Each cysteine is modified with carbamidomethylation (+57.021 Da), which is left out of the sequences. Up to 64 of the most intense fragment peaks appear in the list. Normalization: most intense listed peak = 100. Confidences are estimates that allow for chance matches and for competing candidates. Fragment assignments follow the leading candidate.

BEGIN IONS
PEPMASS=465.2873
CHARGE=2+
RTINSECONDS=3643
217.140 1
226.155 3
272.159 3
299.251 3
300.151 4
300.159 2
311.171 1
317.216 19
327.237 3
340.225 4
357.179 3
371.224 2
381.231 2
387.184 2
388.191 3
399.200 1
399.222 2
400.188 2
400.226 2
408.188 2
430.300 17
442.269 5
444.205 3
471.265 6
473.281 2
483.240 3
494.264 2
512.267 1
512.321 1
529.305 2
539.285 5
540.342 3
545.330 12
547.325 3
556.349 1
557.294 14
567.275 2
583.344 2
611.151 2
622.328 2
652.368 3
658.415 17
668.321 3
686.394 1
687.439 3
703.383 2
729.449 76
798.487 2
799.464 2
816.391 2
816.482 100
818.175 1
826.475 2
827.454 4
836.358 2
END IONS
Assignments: 317.216 [y3+]; 430.300 [y4+]; 545.330 [y5+]; 658.415 [y6+]; 729.449 [y7+]; 816.482 [y8+]; 272.159 [b3+]; 798.487 [y8-H2O+]; 799.464 [y8-NH3+]; 400.226 [y8-NH3++]; 652.368 [b7-H2O+]; 387.184 [internal SALD]; 399.222 [internal LDLG]
Candidates, best first:
- ISALDLGIK - 99%
Modifications: none | Elemental formula: C42H76N10O13 | Calculated mass: 928.5593 Da | Precursor mass error: +0.8 ppm | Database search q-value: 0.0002 | Protein: Carbamoyl phosphate synthase small chain (carA, A0A1M5L6Y3) | Organism: Flavobacterium johnsoniae | Residues the ladder does not order: G7-K9

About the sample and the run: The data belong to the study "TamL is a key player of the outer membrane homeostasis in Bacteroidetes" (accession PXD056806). The sample is from Flavobacterium johnsoniae. The protease here was trypsin. Recorded on timsTOF Pro.